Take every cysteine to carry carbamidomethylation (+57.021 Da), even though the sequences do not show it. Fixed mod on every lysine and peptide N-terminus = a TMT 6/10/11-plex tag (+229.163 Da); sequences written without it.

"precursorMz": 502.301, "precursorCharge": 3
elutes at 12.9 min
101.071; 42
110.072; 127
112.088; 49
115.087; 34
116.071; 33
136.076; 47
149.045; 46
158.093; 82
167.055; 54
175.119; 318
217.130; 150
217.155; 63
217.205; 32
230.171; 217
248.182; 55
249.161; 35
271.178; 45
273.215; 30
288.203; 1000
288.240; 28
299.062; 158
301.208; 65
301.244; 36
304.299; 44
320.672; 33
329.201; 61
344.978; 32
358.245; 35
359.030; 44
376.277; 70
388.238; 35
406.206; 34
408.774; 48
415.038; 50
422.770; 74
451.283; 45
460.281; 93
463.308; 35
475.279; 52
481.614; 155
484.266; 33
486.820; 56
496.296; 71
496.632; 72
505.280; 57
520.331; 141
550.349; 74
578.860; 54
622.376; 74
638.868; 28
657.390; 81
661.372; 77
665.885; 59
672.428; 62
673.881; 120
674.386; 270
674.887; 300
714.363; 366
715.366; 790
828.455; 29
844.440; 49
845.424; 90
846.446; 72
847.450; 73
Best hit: KQEGVVGSSR
Conf.: confident
Modifications: only the fixed ones
Share of listed intensity explained: 21%
Cleavages seen: 8 of 9
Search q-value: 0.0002
From protein: H(+)/Cl(-) exchange transporter 3 (Clcn3, P51792)
Residues: 722-731
Species: Rattus norvegicus
Order taken from the database: K1-Q2
Assigned peaks: imm(Q) 101.071, imm(R-NH3) 112.088, y1-NH3 158.093, y1 175.119, tag ion 230.171, b2(2+) 358.245, y4 406.206, b3(2+) 422.770, b4(2+) 451.283, precursor-H2O(3+) 496.296, precursor-NH3(3+) 496.632, y5 505.280, b6(2+) 550.349, b7(2+) 578.860, b8(2+) 622.376, y7 661.372, b9(2+) 665.885

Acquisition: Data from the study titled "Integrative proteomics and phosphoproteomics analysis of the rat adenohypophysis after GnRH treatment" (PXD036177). This sample is of Rattus norvegicus origin. Adenohypophysis lysed in 8 M urea, reduced, alkylated, trypsin digested, TMT labelled, high-pH reverse-phase fractionated, IMAC phosphopeptide enrichment; EASY-nLC 1200 nanoLC coupled to Q Exactive HF-X, DDA, MaxQuant. Proteolysis: trypsin. MS2 fragmentation method: HCD.